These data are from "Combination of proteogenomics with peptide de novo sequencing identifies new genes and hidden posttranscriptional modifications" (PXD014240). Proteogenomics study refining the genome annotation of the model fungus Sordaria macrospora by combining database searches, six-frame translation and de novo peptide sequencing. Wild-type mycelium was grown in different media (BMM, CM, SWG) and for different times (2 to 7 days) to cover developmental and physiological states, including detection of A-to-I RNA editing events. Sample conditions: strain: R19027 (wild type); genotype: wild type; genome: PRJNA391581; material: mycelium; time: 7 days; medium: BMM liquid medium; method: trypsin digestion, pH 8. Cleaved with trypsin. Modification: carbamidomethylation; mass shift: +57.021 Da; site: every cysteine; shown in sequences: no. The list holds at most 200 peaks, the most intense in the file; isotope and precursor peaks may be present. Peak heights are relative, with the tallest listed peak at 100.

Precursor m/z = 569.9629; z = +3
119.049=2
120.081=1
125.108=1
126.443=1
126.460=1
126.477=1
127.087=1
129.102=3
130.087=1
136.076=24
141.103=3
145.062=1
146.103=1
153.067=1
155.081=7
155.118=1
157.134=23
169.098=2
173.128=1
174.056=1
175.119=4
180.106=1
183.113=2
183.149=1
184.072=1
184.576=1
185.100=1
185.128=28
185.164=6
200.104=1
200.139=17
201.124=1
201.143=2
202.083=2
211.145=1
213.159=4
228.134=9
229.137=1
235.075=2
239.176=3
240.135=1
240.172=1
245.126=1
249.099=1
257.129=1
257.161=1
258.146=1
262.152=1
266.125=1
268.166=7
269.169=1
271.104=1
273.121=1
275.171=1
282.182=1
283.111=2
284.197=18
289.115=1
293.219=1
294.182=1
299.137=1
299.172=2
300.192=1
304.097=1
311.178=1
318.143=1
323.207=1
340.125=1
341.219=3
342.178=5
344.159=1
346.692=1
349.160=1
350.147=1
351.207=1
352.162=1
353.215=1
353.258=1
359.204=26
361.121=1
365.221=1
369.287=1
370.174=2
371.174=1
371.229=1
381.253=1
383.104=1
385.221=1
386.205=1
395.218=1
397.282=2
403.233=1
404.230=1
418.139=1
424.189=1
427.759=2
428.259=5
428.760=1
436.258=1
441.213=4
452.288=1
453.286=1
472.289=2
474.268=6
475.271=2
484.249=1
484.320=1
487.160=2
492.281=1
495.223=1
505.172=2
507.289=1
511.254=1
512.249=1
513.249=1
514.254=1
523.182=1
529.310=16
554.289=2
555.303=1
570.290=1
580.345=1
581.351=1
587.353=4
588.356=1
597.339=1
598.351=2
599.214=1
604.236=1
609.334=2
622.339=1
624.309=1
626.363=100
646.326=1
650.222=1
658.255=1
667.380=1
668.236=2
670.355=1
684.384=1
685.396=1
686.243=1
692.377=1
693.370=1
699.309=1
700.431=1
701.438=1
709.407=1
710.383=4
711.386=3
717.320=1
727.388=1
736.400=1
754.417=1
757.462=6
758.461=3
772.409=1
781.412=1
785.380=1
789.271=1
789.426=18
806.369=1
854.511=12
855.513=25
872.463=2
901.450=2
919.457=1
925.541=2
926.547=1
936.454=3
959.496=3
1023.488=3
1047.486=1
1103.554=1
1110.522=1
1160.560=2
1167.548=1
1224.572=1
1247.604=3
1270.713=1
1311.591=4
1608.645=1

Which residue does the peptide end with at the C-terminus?
Arginine [R].

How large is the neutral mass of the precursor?
1706.867 Da [(m/z − 1.00728) × 3].

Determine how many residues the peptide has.
17 residues long.

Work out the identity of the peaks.
175.119,y1 +R
262.152,y2 +S
359.204,y3 +P
180.106,y3^2+
472.289,y4 +L
529.310,y5 +G
626.363,y6 +P
789.426,y7 +Y
395.218,y7^2+
936.454,y8 +M[Oxidation]
1023.488,y9 +S
512.249,y9^2+
1110.522,y10 +S
1167.548,y11 +G
1224.572,y12 +G
1311.591,y13 +S
185.128,b2 +AI
284.197,b3 +V
397.282,b4 +L
484.320,b5 +S
598.351,b7 +GG
685.396,b8 +S
772.409,b9 +S
919.457,b10 +M[Oxidation]
245.126,y2-NH3
342.178,y3-NH3
228.134,y4-NH3^2+
609.334,y6-NH3
386.205,y7-H2O^2+
872.463,y8-CH4SO
959.496,y9-CH4SO
1103.554,y11-CH4SO
1247.604,y13-CH4SO
580.345,b7-H2O
667.380,b8-H2O
754.417,b9-H2O
901.450,b10-H2O
157.134,a2
369.287,a4
127.087,internal PG-CO
145.062,internal SG
155.081,internal PG
173.128,internal LS-CO
183.113,internal LS-H2O
183.149,internal LP-CO
184.072,internal SGG-H2O
185.164,internal IV-CO
201.124,internal LS
202.083,internal SGG
211.145,internal LP
213.159,internal IV
235.075,internal SM[Oxidation]
240.135,internal LSG-H2O
258.146,internal LSG
268.166,internal PGL
282.182,internal VLS-H2O
289.115,internal SGGS
300.192,internal VLS
318.143,internal YPG
365.221,internal PGLP
136.076,imm(Y)
269.169,internal PGL isotope
581.351,b7-H2O isotope

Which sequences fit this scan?
AIVLSGGSSM[Oxidation]YPGLPSR
Confidence: 99%
Probable co-eluting peptide: NILPASNAAPGLIAQQK [z=3] - y2 275.171, b3 341.219, y3 403.233, y4 474.268, y5 587.353, y6 700.431, b7 710.383, y7 757.462, y8 854.511, y9 925.541